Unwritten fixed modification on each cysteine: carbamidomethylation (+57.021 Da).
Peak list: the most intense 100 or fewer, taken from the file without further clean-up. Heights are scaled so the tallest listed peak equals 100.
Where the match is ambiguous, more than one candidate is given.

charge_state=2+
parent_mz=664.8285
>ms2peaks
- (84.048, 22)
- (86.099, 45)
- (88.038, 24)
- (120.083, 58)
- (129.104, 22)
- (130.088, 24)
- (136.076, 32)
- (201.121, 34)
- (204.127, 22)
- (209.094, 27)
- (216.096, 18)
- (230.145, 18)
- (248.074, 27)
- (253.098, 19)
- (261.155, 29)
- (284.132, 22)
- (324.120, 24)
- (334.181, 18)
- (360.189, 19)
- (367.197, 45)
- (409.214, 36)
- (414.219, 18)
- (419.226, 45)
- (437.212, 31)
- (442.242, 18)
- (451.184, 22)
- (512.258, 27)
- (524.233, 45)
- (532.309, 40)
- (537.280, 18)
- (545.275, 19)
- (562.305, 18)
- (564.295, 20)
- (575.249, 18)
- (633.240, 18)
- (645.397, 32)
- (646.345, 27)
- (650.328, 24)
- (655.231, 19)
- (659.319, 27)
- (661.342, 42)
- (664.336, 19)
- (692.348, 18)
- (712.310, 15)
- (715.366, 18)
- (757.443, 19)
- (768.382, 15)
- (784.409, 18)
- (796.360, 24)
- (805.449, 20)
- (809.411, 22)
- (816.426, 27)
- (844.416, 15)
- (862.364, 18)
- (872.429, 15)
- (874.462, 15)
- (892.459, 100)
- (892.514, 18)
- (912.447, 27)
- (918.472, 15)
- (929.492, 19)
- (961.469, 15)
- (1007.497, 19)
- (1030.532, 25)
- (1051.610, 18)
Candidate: [-17.0265]-QPDISCILGTGGK, 0.99
Calculated monoisotopic mass: 1327.6442 Da; Precursor error: -1.3 ppm; Share of listed intensity explained: 28%; Cleavages seen: 8 of 12; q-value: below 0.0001; Protein's organism: Homo sapiens; Residues whose order the peaks leave open: Q1-P2, G9-T10, G11-K13
Fragment matches:
- immonium L/I, 86.099
- immonium D, 88.038
- y1-H2O, 129.104
- y1-NH3, 130.088
- b2, 209.094
- y3, 261.155
- b3, 324.120
- y5, 419.226
- b5, 524.233
- y6, 532.309
- y7, 645.397
- y9, 892.459

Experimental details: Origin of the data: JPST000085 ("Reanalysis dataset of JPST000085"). In terms of species, the sample is from Homo sapiens. The sample: strain: 585A1 induced pluripotent stem cell line; material: cells. The protease used was trypsin. MS/MS acquired on TripleTOF 5600.